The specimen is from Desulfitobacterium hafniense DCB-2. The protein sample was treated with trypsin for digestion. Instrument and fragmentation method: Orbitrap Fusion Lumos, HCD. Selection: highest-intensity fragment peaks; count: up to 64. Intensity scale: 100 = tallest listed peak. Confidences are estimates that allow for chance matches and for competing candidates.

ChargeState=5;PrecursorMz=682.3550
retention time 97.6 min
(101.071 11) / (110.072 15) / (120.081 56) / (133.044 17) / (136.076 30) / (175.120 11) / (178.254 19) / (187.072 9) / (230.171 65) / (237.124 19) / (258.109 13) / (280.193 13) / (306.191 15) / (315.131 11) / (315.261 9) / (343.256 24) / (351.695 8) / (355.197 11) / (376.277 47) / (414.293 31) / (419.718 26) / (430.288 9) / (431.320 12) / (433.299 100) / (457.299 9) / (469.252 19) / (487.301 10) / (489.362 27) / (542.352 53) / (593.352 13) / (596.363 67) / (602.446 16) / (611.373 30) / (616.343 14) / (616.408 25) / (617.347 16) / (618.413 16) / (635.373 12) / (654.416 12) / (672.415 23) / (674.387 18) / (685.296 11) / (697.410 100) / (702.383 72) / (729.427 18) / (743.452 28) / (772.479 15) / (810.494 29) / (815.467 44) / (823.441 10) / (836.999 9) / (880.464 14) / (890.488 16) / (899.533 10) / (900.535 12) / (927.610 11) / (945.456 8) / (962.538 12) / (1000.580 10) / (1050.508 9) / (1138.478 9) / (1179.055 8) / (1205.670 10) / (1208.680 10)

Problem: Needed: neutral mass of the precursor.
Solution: Applying (m/z − 1.00728) × 5 yields 3406.739 Da.

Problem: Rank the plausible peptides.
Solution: [+229.1629]-IAQC[+57.0215]LFTDNQGEEHQVAGEQIITYGK[+229.1629] (confident)

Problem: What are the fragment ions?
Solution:
- 101.07: Q immonium
- 110.07: H immonium
- 120.08: F immonium
- 133.04: C(cam) immonium
- 136.08: Y immonium
- 187.07: internal-GE
- 230.17: intact tag
- 258.11: internal-EQ
- 315.13: internal-QGE
- 315.26: a1
- 343.26: b1
- 376.28: y1
- 414.29: b2
- 433.30: y2
- 542.35: b3
- 596.36: y3
- 674.39: a4
- 697.41: y4
- 702.38: b4
- 810.49: y5
- 815.47: b5
- 962.54: b6
- 1050.51: b16²⁺
- 1179.06: b19²⁺

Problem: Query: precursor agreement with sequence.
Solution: The error is +4.5 ppm, given a calculated m/z of 682.3519.

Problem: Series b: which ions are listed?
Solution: b1, b2, b3, b4, b5, b6, b16 and b19.

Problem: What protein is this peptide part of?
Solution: PRC-barrel domain-containing protein (Dhaf_3061, B8G023), residues 121 to 146.

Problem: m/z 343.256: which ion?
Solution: The peak at m/z 343.256 is the ion b1, which here means the first residue (I), charge 1+.